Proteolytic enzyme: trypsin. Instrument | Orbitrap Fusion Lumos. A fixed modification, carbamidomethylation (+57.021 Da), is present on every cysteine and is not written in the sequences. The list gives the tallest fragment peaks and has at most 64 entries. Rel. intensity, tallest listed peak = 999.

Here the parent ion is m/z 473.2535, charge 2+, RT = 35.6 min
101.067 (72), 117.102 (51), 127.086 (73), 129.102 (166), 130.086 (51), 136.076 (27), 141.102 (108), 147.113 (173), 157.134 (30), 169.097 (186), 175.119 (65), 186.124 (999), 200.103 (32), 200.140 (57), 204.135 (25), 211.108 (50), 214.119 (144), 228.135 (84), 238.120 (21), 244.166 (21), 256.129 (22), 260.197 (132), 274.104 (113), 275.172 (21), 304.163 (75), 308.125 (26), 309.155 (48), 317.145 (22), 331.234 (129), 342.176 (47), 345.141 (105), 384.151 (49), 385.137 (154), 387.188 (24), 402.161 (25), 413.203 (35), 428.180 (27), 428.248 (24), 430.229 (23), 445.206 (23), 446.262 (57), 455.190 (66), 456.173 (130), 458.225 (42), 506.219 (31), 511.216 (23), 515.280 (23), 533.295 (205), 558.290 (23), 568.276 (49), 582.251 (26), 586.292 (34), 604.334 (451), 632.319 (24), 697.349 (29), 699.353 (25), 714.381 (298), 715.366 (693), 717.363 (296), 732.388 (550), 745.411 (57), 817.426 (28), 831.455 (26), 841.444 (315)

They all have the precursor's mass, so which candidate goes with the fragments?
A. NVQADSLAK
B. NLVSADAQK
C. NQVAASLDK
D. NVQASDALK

Candidate D, NVQASDALK. Compare the matched b and y ions: 8 for A, 4 for B, 5 for C and 10 for D.

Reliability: confident
Labelled peaks:
  129.102 y1-H2O
  130.086 y1-NH3
  147.113 y1
  186.124 a2
  200.103 internal QA
  200.140 internal VQ-CO
  214.119 b2
  228.135 internal VQ
  260.197 y2
  274.104 internal ASD
  331.234 y3
  342.176 b3
  345.141 internal ASDA
  387.188 internal SDAL
  402.161 internal QASD
  428.248 y4-H2O
  446.262 y4
  515.280 y5-H2O
  533.295 y5
  604.334 y6
  714.381 y7-H2O
  715.366 y7-NH3
  732.388 y7
  831.455 y8